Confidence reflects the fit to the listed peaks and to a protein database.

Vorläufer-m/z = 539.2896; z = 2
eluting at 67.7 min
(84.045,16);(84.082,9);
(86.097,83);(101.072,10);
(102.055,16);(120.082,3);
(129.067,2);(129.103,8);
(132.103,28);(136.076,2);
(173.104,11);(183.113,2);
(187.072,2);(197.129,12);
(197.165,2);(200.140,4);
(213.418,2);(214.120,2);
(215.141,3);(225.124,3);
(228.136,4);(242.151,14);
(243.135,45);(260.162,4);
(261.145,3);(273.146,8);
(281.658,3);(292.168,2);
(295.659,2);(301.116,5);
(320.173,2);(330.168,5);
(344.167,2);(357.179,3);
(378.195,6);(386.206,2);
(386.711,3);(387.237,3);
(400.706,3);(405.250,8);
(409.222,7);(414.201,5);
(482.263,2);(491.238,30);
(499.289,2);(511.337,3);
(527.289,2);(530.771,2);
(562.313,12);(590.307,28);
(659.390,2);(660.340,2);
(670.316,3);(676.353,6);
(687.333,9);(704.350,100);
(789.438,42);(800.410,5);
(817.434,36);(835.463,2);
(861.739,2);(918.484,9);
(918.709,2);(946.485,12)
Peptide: RYGNVNLEL
Chance of being right: 99%
Mods: none | Chemical formula: C47H76N14O15 | Explained intensity: 75% | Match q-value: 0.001 | Protein match: Zinc finger protein 654 (ZNF654, Q8IZM8) | Species: Homo sapiens | Precursor neutral mass: 1076.565 Da | Order taken from the database: R1-Y2, G3-N4
Fragment ions: {"84.045": "imm(E-H2O)", "86.097": "imm(L/I)", "102.055": "imm(E)", "132.103": "y1", "136.076": "imm(Y)", "200.140": "internal NL-CO", "214.120": "internal NV", "228.136": "internal NL", "243.135": "y2-H2O", "261.145": "y2", "295.659": "b5++", "320.173": "b2", "344.167": "b6-NH3++", "357.179": "internal NLE", "400.706": "b7-NH3++", "409.222": "b7++", "491.238": "b4", "530.771": "p-NH3++", "562.313": "a5", "590.307": "b5", "676.353": "a6", "704.350": "b6", "789.438": "a7", "800.410": "b7-NH3", "817.434": "b7", "918.484": "a8", "946.485": "b8"}

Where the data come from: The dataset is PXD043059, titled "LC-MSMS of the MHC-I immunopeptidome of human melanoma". The sample was obtained from Homo sapiens. Sample details: extract: MHC class I immunoprecipitated peptides. The spectra come from peptides that were not subjected to protease digestion. Measured on orbitrap.